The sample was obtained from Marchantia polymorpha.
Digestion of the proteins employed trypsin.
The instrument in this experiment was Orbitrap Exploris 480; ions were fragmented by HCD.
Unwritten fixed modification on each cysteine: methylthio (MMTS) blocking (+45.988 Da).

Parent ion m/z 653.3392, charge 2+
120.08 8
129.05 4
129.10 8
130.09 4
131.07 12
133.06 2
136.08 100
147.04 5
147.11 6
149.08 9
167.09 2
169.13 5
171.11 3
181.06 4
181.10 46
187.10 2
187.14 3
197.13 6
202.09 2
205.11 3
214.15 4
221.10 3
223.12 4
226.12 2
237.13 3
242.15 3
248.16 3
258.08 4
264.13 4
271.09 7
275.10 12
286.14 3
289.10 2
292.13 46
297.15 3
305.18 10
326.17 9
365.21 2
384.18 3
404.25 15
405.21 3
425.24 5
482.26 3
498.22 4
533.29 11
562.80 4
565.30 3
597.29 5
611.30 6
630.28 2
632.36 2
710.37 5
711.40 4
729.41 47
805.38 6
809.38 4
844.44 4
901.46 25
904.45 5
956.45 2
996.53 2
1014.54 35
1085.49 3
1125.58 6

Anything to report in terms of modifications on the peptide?
No, none to report.

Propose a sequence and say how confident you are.
1. YQLGDPVEVGTK: 99%

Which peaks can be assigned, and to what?
129.10 (y1-18); 130.09 (y1-17); 136.08 (imm(Y)); 147.11 (y1); 169.13 (int PV-28); 171.11 (int LG); 197.13 (int PV); 214.15 (int QL-28); 242.15 (int QL); 248.16 (y2); 264.13 (a2); 275.10 (b2-17); 286.14 (int LGD); 292.13 (b2); 305.18 (y3); 326.17 (int PVE); 365.21 (y7^2+); 404.25 (y4); 405.21 (b3); 425.24 (int PVEV); 482.26 (int PVEVG); 533.29 (y5); 562.80 (y11-18^2+); 632.36 (y6); 711.40 (y7-18); 729.41 (y7); 844.44 (y8); 901.46 (y9); 996.53 (y10-18); 1014.54 (y10); 1125.58 (y11-17)